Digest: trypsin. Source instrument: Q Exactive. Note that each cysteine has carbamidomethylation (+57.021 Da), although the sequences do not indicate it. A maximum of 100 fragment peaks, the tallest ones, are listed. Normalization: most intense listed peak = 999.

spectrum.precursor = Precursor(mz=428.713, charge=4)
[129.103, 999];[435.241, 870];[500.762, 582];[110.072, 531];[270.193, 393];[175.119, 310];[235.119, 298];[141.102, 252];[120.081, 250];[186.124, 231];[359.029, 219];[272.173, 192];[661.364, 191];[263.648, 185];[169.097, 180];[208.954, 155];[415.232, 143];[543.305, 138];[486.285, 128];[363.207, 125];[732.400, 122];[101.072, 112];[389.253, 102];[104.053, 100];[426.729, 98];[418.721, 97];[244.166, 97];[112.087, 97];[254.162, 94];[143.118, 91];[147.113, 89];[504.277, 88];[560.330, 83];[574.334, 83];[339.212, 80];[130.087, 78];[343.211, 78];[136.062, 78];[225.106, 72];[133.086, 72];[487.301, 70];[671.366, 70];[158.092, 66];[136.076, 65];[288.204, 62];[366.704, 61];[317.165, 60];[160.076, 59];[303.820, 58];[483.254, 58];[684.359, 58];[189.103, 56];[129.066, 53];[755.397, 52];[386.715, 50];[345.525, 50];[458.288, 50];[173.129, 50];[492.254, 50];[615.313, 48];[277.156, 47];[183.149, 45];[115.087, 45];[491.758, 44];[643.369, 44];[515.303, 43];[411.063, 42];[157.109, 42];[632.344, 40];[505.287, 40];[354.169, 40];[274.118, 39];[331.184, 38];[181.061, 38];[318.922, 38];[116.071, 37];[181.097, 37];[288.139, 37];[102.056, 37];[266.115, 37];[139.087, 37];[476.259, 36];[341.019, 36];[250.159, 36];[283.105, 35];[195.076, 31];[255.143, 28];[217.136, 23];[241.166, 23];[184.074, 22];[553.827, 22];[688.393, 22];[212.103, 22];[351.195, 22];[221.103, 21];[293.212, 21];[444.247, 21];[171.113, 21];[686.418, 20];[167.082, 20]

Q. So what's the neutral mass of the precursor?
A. With 1.00728 as the proton mass, (m/z − 1.00728) × 4 = 1710.823 Da.

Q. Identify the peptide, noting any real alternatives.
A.
* RLS[Phospho]FGQNPASSSKPR	99%

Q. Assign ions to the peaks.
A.
b2: 270.193
y1: 175.119
imm(F): 120.081
y2: 272.173
y6: 661.364
y8²⁺: 415.232
b5-H3PO4: 543.305
b4-H3PO4: 486.285
y7: 732.400
imm(Q): 101.072
imm(R-NH3): 112.087
y2-H2O: 254.162
y5: 574.334
b3-H3PO4: 339.212
y4: 487.301
b6-H3PO4: 671.366
y1-NH3: 158.092
y7²⁺: 366.704
y8³⁺: 277.156
y1-H2O: 157.109
y6²⁺: 331.184
y2-NH3: 255.143